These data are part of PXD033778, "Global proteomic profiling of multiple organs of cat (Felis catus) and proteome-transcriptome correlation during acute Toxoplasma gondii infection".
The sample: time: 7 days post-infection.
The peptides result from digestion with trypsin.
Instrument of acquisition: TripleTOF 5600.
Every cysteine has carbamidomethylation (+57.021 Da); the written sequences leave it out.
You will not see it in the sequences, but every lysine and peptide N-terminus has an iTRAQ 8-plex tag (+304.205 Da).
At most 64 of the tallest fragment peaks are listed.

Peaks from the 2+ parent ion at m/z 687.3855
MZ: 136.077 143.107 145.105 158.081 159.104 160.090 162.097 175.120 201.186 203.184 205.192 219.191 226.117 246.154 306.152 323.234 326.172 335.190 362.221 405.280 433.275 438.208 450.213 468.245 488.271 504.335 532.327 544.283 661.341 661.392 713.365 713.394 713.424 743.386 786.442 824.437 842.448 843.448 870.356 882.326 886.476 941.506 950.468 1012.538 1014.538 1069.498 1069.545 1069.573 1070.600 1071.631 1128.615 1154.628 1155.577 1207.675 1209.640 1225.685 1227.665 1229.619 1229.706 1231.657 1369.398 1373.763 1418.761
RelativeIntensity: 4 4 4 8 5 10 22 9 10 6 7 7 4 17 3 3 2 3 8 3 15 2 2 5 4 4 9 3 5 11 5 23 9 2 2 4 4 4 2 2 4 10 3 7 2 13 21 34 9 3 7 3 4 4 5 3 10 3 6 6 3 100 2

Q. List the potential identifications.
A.
#1 GAVEPQLEAR (near certain)

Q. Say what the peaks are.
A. 175.120 -> y1, 246.154 -> y2, 713.394 -> y6, 842.448 -> y7, 941.506 -> y8, 1012.538 -> y9, 433.275 -> b2, 661.392 -> b4, 886.476 -> b6, 1128.615 -> b8, 824.437 -> y7-H2O, 405.280 -> a2, 504.335 -> a3, 1373.763 -> precursor, 326.172 -> VEP internal, 468.245 -> EPQL internal

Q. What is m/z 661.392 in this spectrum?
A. Peak at m/z 661.392, assigned b4: the first 4 residues (GAVE), charge 1+.

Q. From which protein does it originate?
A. Calponin-homology (CH) domain-containing protein (FLNA, A0ABI7VSR4), residues 428 to 437.

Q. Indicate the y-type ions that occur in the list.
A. y1, y2, y6, y7, y8 and y9.